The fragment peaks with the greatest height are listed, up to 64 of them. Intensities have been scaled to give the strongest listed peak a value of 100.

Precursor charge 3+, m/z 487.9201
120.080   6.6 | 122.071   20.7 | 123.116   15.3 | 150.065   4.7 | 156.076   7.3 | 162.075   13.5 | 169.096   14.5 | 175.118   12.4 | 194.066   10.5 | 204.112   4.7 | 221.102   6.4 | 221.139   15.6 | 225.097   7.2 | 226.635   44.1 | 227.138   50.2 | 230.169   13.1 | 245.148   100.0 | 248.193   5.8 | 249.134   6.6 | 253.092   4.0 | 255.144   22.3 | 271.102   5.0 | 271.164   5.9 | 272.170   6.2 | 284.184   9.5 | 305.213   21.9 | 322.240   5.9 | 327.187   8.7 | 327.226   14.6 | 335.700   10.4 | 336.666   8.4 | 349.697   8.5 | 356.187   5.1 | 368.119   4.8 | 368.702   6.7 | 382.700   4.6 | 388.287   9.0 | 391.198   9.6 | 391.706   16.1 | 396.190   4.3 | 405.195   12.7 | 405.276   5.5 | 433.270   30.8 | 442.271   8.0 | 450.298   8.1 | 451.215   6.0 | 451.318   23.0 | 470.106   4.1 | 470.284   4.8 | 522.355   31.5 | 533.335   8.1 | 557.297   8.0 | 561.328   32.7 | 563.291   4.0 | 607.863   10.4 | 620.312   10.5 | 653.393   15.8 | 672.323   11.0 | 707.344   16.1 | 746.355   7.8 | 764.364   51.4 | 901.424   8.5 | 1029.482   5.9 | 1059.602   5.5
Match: (tmtpro)-QQHGSGSGFPR (confidence 99%)
Elemental formula: C56[13C]7H97N19[15N]2O19 | Calculated mass: 1460.7445 Da | Error: -4.1 ppm | Matched intensity: 30% | Bonds covered: 8 of 10 | Protein: Proline rich basic protein 1 (Prob1, A0A087WR45) | Residues: 79-89 | Observed mass: 1460.738 Da
Ion assignments: 175.118 is y1 +R | 272.170 is y2 +P | 563.291 is y5 +SGF | 620.312 is y6 +G | 707.344 is y7 +S | 764.364 is y8 +G | 901.424 is y9 +H | 451.215 is y9²⁺ | 1029.482 is y10 +Q | 433.270 is b1 +(tmtpro)-Q | 561.328 is b2 +Q | 349.697 is b3²⁺ +H | 255.144 is y2-NH3 | 746.355 is y8-H2O | 405.276 is a1 | 533.335 is a2 | 120.080 is immonium F | 305.213 is tag ion

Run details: The origin of the sample is Mus musculus. Sample conditions: material: tibialis anterior muscle; fraction: 54. The digest was prepared with trypsin. The fragmentation method was HCD, and the measurements were made on Orbitrap Exploris 480.